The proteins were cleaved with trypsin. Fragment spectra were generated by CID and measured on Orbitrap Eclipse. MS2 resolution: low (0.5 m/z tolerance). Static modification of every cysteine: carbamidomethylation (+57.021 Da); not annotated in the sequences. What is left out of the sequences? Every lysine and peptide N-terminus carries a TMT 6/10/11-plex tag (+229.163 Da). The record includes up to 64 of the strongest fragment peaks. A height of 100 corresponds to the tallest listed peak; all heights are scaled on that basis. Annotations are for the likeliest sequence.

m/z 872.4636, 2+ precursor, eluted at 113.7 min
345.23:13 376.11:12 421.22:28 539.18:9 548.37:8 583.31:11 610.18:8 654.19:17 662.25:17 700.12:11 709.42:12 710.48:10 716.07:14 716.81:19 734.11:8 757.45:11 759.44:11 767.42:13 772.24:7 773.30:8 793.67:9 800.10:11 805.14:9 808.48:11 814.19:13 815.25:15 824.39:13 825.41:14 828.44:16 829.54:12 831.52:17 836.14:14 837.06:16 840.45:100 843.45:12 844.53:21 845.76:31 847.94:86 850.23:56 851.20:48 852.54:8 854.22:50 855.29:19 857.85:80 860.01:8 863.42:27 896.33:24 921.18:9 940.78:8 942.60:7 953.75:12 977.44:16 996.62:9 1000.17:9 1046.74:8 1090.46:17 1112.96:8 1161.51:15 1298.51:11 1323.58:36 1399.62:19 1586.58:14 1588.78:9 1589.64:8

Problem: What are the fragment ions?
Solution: b1 at 345.23, y3 at 421.22, b8^2 at 548.37, b3 at 583.31, b4 at 654.19, b10^2 at 662.25, b5 at 767.42, parent-18^2 at 863.42, b6 at 896.33, y8 at 977.44, y9 at 1090.46, y10 at 1161.51, y11 at 1298.51, b10 at 1323.58, y12 at 1399.62

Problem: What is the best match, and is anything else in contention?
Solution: DTHALEQALDFVR [confident]

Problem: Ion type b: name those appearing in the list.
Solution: b1, b3, b4, b5, b6, b8 and b10.

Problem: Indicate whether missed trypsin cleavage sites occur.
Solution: None present.

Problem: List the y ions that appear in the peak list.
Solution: y3, y8, y9, y10, y11 and y12.